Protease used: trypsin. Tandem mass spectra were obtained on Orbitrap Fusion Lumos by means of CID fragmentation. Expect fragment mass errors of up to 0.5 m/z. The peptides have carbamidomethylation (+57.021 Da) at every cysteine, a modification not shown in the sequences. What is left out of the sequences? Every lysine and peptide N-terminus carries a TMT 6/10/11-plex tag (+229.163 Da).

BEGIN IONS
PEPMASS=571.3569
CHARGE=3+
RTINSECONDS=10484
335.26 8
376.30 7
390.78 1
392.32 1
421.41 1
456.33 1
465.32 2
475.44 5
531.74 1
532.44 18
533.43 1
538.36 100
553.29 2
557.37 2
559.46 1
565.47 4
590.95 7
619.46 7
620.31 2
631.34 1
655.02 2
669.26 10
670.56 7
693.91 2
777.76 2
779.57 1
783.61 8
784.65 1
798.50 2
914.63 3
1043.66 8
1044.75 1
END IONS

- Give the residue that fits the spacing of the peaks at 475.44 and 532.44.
  The step is 57.00; glycine (G) has residue mass 57.02 and matches it.

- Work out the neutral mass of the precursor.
  Take the m/z, subtract 1.00728, multiply what remains by 3, and you get 1711.049 Da.

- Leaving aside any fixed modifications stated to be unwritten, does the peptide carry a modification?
  Negative.

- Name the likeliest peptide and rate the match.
  TLLLIMEHGVK
Reliability: confident, 99%

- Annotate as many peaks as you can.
  335.26 y4++; 376.30 y1; 465.32 y6++; 475.44 y2; 532.44 y3; 533.43 y3 isotope; 557.37 b3; 565.47 prec-H2O+++; 590.95 b8++; 619.46 b9++; 669.26 b10++ or y4; 670.56 b4; 783.61 b5; 784.65 b5 isotope; 798.50 y5; 914.63 b6; 1043.66 b7; 1044.75 b7 isotope

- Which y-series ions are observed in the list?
  y1, y2, y3, y4, y5 and y6.

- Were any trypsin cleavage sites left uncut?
  The peptide contains none.

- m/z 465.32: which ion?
  That peak, m/z 465.32, is y6++: the last 6 residues (MEHGVK), charge 2+.